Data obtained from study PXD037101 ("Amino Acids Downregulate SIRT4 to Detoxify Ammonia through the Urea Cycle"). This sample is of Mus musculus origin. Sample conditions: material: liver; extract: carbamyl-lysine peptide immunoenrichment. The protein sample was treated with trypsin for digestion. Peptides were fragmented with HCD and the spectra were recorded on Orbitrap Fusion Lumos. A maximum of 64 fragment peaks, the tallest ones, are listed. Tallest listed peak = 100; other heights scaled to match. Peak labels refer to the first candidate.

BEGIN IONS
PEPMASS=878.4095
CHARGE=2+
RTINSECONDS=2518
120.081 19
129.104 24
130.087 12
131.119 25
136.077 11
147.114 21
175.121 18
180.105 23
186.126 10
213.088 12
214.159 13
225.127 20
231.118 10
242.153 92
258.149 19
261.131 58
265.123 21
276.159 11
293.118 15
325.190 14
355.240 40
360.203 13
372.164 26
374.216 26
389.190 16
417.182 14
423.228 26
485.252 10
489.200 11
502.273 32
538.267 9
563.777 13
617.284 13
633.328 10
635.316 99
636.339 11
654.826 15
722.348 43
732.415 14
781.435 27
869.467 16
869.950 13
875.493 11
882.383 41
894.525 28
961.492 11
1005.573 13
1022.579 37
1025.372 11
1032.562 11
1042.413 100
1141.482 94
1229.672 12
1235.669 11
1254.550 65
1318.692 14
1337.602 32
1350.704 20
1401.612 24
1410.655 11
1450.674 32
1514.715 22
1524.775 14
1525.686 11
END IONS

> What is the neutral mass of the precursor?
M = (m/z − 1.00728) × 2 = 1754.804 Da.

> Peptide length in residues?
14 amino acid residues.

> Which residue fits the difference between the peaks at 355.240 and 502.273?
The difference is 147.033, which corresponds to methionine (M) with oxidation, residue mass 147.035.

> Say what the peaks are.
147.114: y_1 | 276.159: y_2 | 423.228: y_3 | 538.267: y_4 | 635.316: y_5 | 722.348: y_6 | 882.383: y_7 | 1042.413: y_8 | 1141.482: y_9 | 1254.550: y_10 | 1401.612: y_11 | 1514.715: y_12 | 242.153: b_2 | 355.240: b_3 | 502.273: b_4 | 129.104: y_1-H2O | 130.087: y_1-NH3 | 258.149: y_2-H2O | 1025.372: y_8-NH3 | 1337.602: y_11-CH4SO | 225.127: b_2-NH3 | 485.252: b_4-NH3 | 214.159: a_2 | 213.088: internal-PD | 261.131: internal-LM(ox) | 360.203: internal-M(ox)IV | 374.216: internal-LM(ox)I | 389.190: internal-QLM(ox) | 120.081: immonium F

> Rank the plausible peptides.
IQLM(ox)IVC(cam)C(cam)SPDFEK - 99%